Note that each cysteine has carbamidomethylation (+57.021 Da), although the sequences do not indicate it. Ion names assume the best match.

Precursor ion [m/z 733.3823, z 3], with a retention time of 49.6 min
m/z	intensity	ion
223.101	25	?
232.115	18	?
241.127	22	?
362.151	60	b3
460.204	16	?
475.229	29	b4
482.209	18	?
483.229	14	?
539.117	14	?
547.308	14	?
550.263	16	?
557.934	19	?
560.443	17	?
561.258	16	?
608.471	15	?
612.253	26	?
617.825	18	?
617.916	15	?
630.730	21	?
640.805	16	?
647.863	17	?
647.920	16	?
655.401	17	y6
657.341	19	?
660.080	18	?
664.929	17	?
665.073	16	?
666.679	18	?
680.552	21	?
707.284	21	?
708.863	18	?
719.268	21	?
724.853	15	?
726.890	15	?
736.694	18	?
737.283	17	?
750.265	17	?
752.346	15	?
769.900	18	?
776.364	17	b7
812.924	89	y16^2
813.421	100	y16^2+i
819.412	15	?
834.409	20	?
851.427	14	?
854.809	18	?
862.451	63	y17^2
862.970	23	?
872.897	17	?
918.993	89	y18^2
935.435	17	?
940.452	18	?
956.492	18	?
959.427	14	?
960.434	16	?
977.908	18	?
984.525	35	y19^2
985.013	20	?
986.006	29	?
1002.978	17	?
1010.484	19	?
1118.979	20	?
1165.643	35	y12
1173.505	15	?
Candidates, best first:
  VMMLVSDEKPGIGGEPLLGQK (90%)
Elemental formula: C96H164N24O30S2
Backbone bonds with an ion: 7 of 20
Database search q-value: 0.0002
Cleavage: one end was not made by the enzyme
Residues the ladder does not order: V1-M2, S6-D7, E8-K9, P10-E15, P16-K21

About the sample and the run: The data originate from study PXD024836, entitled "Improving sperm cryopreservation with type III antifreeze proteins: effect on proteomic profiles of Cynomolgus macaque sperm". Sample details: organism: Macaca fascicularis; material: sperm. Enzymatic digestion was performed using trypsin. Measurements were performed with timsTOF Pro as the instrument.